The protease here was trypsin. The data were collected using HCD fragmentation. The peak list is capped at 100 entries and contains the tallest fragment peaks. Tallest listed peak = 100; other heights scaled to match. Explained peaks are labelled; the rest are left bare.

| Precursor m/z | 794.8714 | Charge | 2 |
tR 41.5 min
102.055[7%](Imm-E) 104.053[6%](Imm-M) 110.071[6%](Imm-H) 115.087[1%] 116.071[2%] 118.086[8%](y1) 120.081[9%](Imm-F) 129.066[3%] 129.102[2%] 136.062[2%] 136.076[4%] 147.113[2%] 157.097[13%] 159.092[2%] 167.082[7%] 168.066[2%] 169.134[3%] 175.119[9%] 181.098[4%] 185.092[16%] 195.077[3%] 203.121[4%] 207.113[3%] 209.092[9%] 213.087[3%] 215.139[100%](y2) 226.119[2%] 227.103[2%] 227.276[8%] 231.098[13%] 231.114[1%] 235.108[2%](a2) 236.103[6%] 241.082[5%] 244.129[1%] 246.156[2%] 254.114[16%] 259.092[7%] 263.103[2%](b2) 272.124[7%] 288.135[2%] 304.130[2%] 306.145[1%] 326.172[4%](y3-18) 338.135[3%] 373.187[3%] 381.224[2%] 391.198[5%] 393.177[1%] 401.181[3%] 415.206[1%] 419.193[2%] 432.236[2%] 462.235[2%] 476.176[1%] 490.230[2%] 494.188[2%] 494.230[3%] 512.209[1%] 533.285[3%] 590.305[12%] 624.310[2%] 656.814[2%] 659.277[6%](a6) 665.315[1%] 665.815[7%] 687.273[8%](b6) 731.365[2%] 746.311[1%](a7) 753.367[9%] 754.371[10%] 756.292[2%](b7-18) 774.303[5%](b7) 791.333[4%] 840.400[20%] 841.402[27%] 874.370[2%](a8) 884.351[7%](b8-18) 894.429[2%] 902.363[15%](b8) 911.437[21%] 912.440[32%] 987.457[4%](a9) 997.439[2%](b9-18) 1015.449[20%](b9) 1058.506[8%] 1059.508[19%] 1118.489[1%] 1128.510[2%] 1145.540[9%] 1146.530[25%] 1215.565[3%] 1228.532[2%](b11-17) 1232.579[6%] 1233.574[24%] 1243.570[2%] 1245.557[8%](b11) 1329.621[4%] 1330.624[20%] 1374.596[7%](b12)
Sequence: FDETGHSQIMVEPV (prob. 0.99)
PTMs: none
Chemical formula: C69H105N17O24S
Mass error: +2.7 ppm
Explained intensity: 33%
Neutral mass: 1587.728 Da